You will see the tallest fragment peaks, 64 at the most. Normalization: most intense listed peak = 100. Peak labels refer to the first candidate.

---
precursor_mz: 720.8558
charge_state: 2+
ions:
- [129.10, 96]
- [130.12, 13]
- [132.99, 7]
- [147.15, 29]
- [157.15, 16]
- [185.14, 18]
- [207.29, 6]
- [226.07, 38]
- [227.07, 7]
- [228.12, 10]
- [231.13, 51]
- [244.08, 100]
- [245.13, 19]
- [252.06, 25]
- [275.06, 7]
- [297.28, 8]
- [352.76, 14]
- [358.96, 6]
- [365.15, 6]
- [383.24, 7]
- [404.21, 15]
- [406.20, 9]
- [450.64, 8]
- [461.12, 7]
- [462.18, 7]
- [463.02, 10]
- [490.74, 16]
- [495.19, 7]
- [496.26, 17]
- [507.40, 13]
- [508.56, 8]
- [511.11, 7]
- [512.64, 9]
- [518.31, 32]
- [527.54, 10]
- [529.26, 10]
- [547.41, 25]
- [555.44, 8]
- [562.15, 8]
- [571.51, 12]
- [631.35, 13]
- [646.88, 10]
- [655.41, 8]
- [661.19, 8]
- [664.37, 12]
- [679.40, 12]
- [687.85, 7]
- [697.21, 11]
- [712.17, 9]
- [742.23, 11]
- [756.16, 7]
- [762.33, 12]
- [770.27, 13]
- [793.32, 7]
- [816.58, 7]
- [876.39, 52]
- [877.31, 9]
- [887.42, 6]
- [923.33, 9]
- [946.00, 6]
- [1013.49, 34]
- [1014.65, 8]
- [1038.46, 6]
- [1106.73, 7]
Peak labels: 129.10 [y1-H2O] | 147.15 [y1] | 157.15 [a2] | 185.14 [b2] | 226.07 [y2-H2O] | 244.08 [y2] | 404.21 [y3] | 461.12 [y4] | 490.74 [b9^2] | 507.40 [y9^2] | 518.31 [y5] | 547.41 [b5-H2O] | 571.51 [y10^2] | 631.35 [y6] | 664.37 [y12^2] | 679.40 [b6] | 712.17 [prec-H2O^2] | 762.33 [y7] | 793.32 [b7-NH3] | 876.39 [y8] | 877.31 [y8+i] | 1013.49 [y9] | 1014.65 [y9+i]
Proposed peptide: IADKHNMLGGC(cam)PK
Confidence in the match: 99%
Other contenders: n/a
Modified residues: carbamidomethylation on C11
Chemical formula: C60H101N19O18S2
Calculated mass: 1439.7013 Da
Error: -3.0 ppm
Matched intensity: 58%
Bond coverage: 12 of 12
Protein: Glutathione S-transferase class-mu 26 kDa isozyme (P08515)
Residues: 75-87
Species: Schistosoma japonicum
Residues the ladder does not order: none

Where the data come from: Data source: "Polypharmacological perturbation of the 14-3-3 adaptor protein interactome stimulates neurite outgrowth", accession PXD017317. Organism(s): Rattus norvegicus. Sample details: material: cortical neuron lysate; time: 7 days in vitro; extract: GST-14-3-3 epsilon pull-down. The peptides come from proteins digested with trypsin. Instrument | Orbitrap Fusion. Fragment masses are of low resolution, good to about 0.5 m/z.